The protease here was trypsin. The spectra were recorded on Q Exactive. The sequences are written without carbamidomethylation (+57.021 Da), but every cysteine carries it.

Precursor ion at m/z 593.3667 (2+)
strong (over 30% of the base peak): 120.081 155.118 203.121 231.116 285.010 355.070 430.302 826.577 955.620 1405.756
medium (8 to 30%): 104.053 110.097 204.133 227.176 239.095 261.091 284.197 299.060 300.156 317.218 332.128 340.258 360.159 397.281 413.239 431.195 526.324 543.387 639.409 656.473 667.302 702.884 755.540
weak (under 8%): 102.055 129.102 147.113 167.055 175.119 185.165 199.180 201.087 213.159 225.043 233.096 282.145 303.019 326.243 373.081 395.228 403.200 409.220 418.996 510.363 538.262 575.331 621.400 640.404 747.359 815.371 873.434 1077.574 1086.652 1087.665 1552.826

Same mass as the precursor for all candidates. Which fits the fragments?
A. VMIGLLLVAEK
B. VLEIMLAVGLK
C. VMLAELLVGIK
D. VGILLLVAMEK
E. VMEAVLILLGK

VMEAVLILLGK, option E. Matched ions (b and y): 4 for A, 4 for B, 5 for C, 2 for D and 13 for E.

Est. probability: 0.99
Interpreted peaks:
  102.055 immonium E
  104.053 immonium M
  129.102 y1-H2O
  147.113 y1
  185.165 internal-VL-CO
  199.180 internal-LI-CO
  201.087 internal-EA
  203.121 a2
  204.133 y2
  213.159 internal-VL
  227.176 internal-LI
  231.116 b2
  233.096 internal-ME-CO
  261.091 internal-ME
  282.145 internal-EAV-H2O
  284.197 internal-AVL
  300.156 internal-EAV
  317.218 y3
  326.243 internal-VLI
  332.128 internal-MEA
  340.258 internal-LIL
  360.159 b3
  397.281 internal-AVLI
  403.200 a4
  413.239 internal-EAVL
  430.302 y4
  431.195 b4
  543.387 y5
  656.473 y6
  755.540 y7
  826.577 y8
  955.620 y9
  1086.652 y10
Looks chimeric with: RVIDERPPNVIDFFEEFSR, 4+, precursor 592.05. Ions: y1 175.119, y3 409.220, y4 538.262, y5 667.302, b9 1077.574